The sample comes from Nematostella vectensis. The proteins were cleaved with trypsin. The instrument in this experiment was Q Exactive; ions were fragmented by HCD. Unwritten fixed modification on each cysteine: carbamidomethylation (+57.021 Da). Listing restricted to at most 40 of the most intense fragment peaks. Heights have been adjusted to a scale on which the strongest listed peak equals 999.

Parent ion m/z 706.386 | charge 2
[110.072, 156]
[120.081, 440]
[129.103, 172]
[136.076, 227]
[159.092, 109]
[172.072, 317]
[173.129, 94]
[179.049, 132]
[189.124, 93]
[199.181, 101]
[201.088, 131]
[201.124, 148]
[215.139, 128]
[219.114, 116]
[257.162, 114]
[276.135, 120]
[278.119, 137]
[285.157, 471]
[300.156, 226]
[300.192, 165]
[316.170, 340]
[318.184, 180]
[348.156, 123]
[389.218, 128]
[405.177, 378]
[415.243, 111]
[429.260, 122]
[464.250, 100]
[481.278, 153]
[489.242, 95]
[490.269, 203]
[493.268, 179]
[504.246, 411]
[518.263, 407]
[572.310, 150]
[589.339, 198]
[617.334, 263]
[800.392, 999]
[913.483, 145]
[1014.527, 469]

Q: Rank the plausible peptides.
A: GNLITIPVDENAR
Match probability: 0.99
Competing matches: none close

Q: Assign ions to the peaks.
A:
800.392: y7
285.157: b3
1014.527: y9
172.072: b2
481.278: b5-H2O
913.483: y8
257.162: a3
489.242: y4

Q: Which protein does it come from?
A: Uncharacterized protein (NEMVEDRAFT_v1g208016, A7S7J3), residues 304 to 316 (shared; other genes: 1).

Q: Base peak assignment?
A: The peak at m/z 800.392 is y7: the last 7 residues (PVDENAR), charge 1+.